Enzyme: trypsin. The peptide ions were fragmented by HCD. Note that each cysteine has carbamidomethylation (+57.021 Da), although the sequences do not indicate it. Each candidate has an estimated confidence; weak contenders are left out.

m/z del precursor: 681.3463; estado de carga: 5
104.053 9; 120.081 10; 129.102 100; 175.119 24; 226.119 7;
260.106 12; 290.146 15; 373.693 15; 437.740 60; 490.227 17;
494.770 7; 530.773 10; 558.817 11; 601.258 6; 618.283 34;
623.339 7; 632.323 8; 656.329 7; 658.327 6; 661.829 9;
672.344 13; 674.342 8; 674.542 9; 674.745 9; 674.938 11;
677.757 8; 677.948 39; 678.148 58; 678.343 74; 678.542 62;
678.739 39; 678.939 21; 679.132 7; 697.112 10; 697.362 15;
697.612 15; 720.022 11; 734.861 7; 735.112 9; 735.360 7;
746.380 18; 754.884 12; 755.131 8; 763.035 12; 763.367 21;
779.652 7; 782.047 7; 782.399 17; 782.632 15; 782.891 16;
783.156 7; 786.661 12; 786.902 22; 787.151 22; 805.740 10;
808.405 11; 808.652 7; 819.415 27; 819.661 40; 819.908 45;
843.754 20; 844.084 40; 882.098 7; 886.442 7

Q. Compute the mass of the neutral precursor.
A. With 1.00728 as the proton mass, (m/z − 1.00728) × 5 = 3401.695 Da.

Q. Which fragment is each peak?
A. y1 = 175.119, y2 = 290.146, y4 = 490.227, y5 = 618.283, y6 = 746.380, y6++ = 373.693, y7++ = 437.740, y9++ = 530.773, y17+++ = 658.327, y19+++ = 720.022, y20+++ = 763.035, y21+++ = 805.740, y22+++ = 844.084, b5 = 632.323, b8++ = 494.770, b9++ = 558.817, b10++ = 623.339, b22+++ = 843.754, b23+++ = 886.442, y5-NH3 = 601.258, p-NH3^5 = 677.948, M immonium = 104.053, p-NH3^5 isotope = 678.148, p-NH3^5 2nd isotope = 678.343, p-NH3^5 3rd isotope = 678.542, y20+++ isotope = 763.367

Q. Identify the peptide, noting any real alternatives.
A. KMQMLKLDKENAIDRAEQAEADKKQAEDR
Confidence: 99%
Alternative assignments: -